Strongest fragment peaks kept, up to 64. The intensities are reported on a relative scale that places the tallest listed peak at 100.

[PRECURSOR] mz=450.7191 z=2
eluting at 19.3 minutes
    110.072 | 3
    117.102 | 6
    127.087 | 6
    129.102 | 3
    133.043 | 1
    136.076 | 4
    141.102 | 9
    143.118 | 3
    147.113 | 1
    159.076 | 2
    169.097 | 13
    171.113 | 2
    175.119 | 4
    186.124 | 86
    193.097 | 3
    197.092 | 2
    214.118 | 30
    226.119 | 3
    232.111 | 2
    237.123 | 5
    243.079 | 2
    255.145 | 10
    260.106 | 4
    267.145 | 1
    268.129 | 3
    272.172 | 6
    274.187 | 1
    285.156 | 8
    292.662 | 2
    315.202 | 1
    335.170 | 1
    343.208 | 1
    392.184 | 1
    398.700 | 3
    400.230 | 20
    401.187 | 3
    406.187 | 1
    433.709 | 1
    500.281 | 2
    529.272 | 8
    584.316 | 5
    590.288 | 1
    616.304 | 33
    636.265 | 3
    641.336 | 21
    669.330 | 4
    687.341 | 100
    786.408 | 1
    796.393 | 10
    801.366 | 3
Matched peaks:
175.12 → y1
272.17 → y2
400.23 → y3
584.32 → y5
292.66 → y5(2+)
641.34 → y6
801.37 → y7
401.19 → y7(2+)
260.11 → b2
255.15 → y2-NH3
392.18 → y7-H2O(2+)
232.11 → a2
133.04 → C(cam) immonium
Leading candidate: VC[+57.0215]GPSQPR (confidence 0.99)
Elemental formula: C36H61N13O12S
Calculated monoisotopic mass: 899.4283 Da
Precursor error: -5.2 ppm
Share of listed intensity explained: 18%
Cleavages seen: 6 of 7
Source protein: Uncharacterized protein (BN1205_100650, B9PJ52)
Protein positions: 199-206
Taxon: Toxoplasma gondii
Observed mass: 899.424 Da

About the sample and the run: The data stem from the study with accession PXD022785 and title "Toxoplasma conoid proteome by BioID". The sample derives from Toxoplasma gondii RH. The study sought to identify conoid-associated proteins in Toxoplasma gondii tachyzoites by proximity biotinylation (BioID). Three apical bait proteins (SAS6L, RNG2, MORN3) were fused to the biotin ligase BirA*, and streptavidin-enriched proteins were compared with those from the untagged parental line by label-free spectral counting. Experimental condition: strain: RH Δku80 TATi; material: tachyzoites; treatment: biotin; dose: 150 µM; time: 24 h; medium: ED1 medium in human foreskin fibroblasts; extract: streptavidin pulldown. Proteins were cut into peptides with trypsin. The mass spectrometer was Q Exactive.